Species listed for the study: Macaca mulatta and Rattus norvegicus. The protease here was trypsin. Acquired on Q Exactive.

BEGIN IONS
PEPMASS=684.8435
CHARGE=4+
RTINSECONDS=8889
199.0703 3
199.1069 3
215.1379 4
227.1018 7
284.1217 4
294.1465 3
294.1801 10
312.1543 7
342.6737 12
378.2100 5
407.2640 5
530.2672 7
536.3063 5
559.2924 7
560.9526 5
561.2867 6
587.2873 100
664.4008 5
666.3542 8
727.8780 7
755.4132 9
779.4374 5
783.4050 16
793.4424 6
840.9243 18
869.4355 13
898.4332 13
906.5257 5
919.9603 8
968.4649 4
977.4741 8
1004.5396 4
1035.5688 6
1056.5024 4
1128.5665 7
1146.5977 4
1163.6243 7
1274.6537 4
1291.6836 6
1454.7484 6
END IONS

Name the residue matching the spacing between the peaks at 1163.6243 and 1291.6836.
The gap amounts to 128.0593; the matching residue is glutamine (Q) at residue mass 128.0586.

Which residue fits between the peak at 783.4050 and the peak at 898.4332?
The gap comes to 115.0282. The residue that fits is aspartate (D), residue mass 115.0269.

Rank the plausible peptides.
* RQTSGGPVDTGPEYQQELEKELFK (secure)

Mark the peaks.
internal PE-CO	199.1069
internal PE	227.1018
internal GPE	284.1217
b6++	294.1465
y2+	294.1801
internal PVD	312.1543
b7++	342.6737
y3+	407.2640
b5+	530.2672
y4+	536.3063
a6+	559.2924
y13+++	560.9526
y13+++ isotope	561.2867
b6+	587.2873
y5+	664.4008
y11++	727.8780
a8+	755.4132
b8+	783.4050
y6+	793.4424
y13++	840.9243
y14++	869.4355
b9+	898.4332
y7+	906.5257
y15++	919.9603
y16-H2O++	968.4649
y16++	977.4741
y8+	1035.5688
b11+	1056.5024
y9-NH3+	1146.5977
y9+	1163.6243
y10-NH3+	1274.6537
y10+	1291.6836
y11+	1454.7484

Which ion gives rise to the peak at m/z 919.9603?
m/z 919.9603 = y15++; the last 15 residues (TGPEYQQELEKELFK), charge 2+.

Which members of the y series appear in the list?
y2, y3, y4, y5, y6, y7, y8, y9, y10, y11, y13, y14, y15 and y16.

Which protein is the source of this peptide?
ATP synthase peripheral stalk subunit F6, mitochondrial (ATP5PF, F7E138, Macaca mulatta), residues 62 to 85 (shared; other genes: 1).

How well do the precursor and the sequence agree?
The error is +1.7 ppm, given a calculated m/z of 684.8423.